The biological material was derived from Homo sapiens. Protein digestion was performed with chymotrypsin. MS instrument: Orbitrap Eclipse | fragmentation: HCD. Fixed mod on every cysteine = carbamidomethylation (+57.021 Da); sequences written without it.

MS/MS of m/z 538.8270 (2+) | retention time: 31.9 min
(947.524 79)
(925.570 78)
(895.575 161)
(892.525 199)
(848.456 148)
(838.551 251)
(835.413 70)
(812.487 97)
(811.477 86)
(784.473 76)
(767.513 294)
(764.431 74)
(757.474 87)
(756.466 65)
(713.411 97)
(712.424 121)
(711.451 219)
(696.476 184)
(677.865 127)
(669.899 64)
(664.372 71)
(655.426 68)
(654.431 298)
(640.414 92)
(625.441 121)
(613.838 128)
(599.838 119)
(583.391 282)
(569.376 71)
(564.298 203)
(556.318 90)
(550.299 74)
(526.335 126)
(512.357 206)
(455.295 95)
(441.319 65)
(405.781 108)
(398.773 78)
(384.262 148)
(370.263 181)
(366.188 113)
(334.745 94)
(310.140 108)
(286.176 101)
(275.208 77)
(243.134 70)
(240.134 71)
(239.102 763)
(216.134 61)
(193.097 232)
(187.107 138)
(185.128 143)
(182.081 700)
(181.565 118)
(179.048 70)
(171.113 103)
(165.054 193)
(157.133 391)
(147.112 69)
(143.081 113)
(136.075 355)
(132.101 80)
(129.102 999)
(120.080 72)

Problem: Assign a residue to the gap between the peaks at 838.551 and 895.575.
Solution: Observed 57.024, residue mass 57.021, matched to glycine (G).

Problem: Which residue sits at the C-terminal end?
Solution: Tyrosine (Y).

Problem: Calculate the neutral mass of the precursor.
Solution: 1075.639 Da, i.e. (m/z − 1.00728) × 2.

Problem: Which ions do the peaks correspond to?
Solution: {"182.081": "y1", "239.102": "y2", "310.140": "y3", "764.431": "y8", "892.525": "y9", "185.128": "b2", "441.319": "b4", "512.357": "b5", "625.441": "b6", "696.476": "b7", "767.513": "b8", "384.262": "b8^2", "838.551": "b9", "895.575": "b10", "157.133": "a2", "136.075": "Y immonium"}

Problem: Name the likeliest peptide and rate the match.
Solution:
#1 ALKKALAAAGY (almost certain, 99%)

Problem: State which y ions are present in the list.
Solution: y1, y2, y3, y8 and y9.

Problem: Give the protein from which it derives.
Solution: Histone H1.4 (H1-4, P10412), residues 61 to 71; the same sequence is also encoded elsewhere (other genes: 4).

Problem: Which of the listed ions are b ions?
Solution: b2, b4, b5, b6, b7, b8, b9 and b10.

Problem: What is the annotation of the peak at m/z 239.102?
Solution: The ion at m/z 239.102 is y2, corresponding to the last 2 residues (GY), charge 1+.